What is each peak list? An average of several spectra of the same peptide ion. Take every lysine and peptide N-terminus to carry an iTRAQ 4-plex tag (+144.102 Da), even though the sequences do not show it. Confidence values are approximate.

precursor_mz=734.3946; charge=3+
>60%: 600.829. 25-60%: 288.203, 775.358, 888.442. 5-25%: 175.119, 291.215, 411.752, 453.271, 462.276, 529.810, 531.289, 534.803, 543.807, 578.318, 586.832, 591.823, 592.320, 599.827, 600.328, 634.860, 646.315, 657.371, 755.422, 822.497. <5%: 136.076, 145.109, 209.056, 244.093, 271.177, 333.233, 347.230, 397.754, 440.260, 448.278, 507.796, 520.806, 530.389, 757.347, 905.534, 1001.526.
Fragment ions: y1 +R at 175.119, y2 +I at 288.203, y4 +QD at 531.289, y5 +D at 646.315, y6 +E at 775.358, y7 +L at 888.442, y8 +I at 1001.526, b2 +IK at 530.389, b3++ +Y at 347.230, b4 +E at 822.497, b4++ at 411.752, b5++ +T at 462.276, b6++ +Y at 543.807, b7++ +N at 600.829, b8++ +I at 657.371, y2-NH3 at 271.177, y6-H2O at 757.347, b5-H2O at 905.534, b5-H2O++ at 453.271, b6-H2O++ at 534.803, b7-H2O++ at 591.823, b7-NH3++ at 592.320, int DQ at 244.093, Y immonium at 136.076, cleaved tag at 145.109
Proposed peptide: IKYETYNILEDQDIR, 0.99
Molecular formula: C93[13C]6H157N23[15N]2O31

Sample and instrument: In terms of species, the sample is from Plasmodium falciparum. Ion dissociation was performed by HCD.